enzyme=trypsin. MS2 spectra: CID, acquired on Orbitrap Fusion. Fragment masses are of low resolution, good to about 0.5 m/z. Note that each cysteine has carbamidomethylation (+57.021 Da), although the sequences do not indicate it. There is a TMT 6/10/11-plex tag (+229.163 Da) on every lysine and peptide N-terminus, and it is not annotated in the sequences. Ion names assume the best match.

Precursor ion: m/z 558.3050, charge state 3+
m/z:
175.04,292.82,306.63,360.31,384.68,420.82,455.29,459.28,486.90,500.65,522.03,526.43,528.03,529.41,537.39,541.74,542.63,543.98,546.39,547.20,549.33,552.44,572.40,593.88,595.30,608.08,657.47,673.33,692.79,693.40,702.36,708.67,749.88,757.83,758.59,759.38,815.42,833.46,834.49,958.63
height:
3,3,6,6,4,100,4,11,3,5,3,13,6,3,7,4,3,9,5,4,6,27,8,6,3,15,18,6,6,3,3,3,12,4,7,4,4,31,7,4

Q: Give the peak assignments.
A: 360.31: y3, 459.28: y4, 572.40: y5, 673.33: y6, 833.46: y7, 420.82: b5²⁺, 608.08: b8²⁺, 657.47: b9²⁺, 749.88: b11²⁺, 815.42: y7-H2O, 455.29: a2, 552.44: p-H2O³⁺, 834.49: y7 M+1

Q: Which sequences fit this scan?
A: RPEIDCTLVANR
Confidence in the match: very high

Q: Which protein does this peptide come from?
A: 2-phosphoxylose phosphatase 1 (PXYLP1, Q8TE99), residues 111 to 122.